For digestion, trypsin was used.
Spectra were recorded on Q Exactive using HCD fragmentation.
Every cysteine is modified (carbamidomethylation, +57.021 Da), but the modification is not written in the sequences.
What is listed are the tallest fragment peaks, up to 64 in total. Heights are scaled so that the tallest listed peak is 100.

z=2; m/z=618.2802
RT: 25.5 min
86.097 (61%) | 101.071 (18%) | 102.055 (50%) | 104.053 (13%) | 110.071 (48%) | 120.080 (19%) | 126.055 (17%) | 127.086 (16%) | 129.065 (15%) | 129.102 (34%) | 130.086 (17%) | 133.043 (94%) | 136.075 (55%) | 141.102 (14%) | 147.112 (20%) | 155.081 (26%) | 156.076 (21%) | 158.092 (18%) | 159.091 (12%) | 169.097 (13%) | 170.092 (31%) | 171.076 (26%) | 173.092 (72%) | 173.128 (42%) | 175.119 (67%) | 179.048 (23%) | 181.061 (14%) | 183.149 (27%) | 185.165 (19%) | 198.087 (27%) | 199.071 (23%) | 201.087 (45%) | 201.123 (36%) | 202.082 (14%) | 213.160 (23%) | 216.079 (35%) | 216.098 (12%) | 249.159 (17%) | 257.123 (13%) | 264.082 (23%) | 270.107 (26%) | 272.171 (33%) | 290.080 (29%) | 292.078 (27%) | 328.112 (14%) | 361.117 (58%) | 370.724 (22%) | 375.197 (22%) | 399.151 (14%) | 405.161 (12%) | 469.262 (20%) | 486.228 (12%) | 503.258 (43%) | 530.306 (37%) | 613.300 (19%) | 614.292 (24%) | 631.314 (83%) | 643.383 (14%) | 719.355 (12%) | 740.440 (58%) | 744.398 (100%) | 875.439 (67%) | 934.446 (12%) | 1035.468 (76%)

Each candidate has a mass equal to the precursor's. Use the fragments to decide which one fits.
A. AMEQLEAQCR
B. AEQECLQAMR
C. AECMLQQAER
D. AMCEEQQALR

Chosen: C (AECMLQQAER).

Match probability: 0.99
Annotation:
86.097 → immonium L/I
101.071 → immonium Q
102.055 → immonium E
104.053 → immonium M
133.043 → immonium C(cam)
158.092 → y1-NH3
173.092 → a2
175.119 → y1
201.087 → b2
361.117 → b3
375.197 → y3
405.161 → CML internal
486.228 → y4-NH3
503.258 → y4
613.300 → y5-H2O
614.292 → y5-NH3
631.314 → y5
744.398 → y6
875.439 → y7
1035.468 → y8